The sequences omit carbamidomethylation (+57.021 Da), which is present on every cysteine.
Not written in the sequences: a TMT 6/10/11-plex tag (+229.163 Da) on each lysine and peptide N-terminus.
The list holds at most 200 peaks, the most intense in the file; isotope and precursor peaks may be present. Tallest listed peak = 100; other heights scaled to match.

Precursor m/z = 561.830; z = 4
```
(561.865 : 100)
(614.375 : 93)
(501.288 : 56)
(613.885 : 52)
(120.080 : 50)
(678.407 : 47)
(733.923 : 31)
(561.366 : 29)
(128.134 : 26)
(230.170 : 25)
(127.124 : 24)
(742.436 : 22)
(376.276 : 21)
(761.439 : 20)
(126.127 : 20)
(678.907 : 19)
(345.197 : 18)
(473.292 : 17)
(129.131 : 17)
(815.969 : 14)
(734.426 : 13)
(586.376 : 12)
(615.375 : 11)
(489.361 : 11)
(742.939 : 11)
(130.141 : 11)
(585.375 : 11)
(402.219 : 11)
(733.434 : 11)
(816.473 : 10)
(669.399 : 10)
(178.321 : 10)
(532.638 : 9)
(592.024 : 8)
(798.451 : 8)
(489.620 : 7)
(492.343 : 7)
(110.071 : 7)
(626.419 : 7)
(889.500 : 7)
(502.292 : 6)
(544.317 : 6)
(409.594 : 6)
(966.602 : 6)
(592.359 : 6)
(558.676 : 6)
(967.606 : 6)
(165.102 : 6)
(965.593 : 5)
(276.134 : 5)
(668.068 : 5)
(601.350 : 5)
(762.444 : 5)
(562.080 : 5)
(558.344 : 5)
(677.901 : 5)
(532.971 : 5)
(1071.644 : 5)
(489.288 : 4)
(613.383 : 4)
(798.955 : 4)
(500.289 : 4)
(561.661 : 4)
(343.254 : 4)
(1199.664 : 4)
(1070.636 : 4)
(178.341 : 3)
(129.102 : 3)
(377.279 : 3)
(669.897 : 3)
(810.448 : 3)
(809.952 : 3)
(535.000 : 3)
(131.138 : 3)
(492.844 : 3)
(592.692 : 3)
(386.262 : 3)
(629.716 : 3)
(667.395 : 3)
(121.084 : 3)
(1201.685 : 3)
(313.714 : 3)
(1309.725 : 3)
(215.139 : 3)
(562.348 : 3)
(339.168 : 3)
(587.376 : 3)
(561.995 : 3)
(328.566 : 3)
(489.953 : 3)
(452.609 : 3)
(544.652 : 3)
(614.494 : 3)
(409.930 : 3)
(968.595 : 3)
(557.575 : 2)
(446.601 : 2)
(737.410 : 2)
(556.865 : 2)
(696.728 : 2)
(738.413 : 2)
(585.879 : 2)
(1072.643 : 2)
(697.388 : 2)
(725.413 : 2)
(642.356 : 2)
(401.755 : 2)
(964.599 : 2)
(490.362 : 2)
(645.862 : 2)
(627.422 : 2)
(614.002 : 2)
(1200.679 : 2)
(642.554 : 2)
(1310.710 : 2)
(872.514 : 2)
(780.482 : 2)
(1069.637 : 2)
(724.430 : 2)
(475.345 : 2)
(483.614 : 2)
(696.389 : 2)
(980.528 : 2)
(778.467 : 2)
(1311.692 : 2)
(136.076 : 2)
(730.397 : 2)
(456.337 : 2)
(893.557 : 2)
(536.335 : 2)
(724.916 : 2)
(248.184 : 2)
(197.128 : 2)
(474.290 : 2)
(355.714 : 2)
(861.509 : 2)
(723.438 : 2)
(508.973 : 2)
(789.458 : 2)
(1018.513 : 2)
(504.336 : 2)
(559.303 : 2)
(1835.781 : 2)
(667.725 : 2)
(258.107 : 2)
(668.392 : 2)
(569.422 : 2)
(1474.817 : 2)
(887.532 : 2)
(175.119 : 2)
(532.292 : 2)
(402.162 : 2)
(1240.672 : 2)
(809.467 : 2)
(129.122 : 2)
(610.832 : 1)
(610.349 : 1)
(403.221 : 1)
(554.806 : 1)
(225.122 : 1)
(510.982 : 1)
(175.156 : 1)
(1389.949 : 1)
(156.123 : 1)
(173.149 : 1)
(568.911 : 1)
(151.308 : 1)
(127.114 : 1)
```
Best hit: N(+0.98)GVIFQEGGEKHLK (0.99)
Molecular formula: C93[13C]12H169N22[15N]3O28
Monoisotopic mass: 2243.2883 Da
Protein: THO complex subunit 2 (THOC2, Q8NI27)
Residues: 751-764
Taxon: Homo sapiens
Peak identities:
614.375	b4
501.288	b3
613.885	y7²⁺
120.080	imm F
678.407	y8²⁺
733.923	y9-NH3²⁺
128.134	reporter
230.170	whole tag
127.124	reporter
742.436	y9²⁺
376.276	y1
761.439	b5
126.127	reporter
678.907	y8²⁺ M+1
345.197	b1
473.292	a3
129.131	reporter
815.969	y10²⁺
734.426	y9-NH3²⁺ M+1
586.376	a4
615.375	b4 M+1
489.361	y2
742.939	y9²⁺ M+1
130.141	reporter
585.375	y6²⁺
402.219	b2
733.434	y9-H2O²⁺
816.473	y10²⁺ M+1
669.399	y8-H2O²⁺
492.343	y4²⁺
110.071	imm H
626.419	y3
889.500	b6
502.292	b3 M+1
544.317	y10³⁺
409.594	y7³⁺
276.134	FQ internal
601.350	GGEK internal
762.444	b5 M+1
377.279	y1 M+1
669.897	y8-H2O²⁺ M+1
810.448	b11²⁺ M+1
809.952	b11²⁺
131.138	reporter
492.844	y4²⁺ M+1
121.084	imm F M+1
313.714	y3²⁺
587.376	a4 M+1
328.566	y4³⁺
452.609	y8³⁺
544.652	y10³⁺ M+1
409.930	y7³⁺ M+1
557.575	prec-NH3⁴⁺
556.865	y5²⁺
585.879	y6²⁺ M+1
490.362	y2 M+1
627.422	y3 M+1
872.514	y11²⁺
861.509	a6
258.107	QE internal
403.221	b2 M+1

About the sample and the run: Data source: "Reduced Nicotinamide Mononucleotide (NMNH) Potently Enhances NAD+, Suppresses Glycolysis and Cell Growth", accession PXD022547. The origin of the sample is Homo sapiens. Experimental condition: material: cultured cells. Digestion enzyme: trypsin. MS instrument: Orbitrap Fusion Lumos | fragmentation: HCD.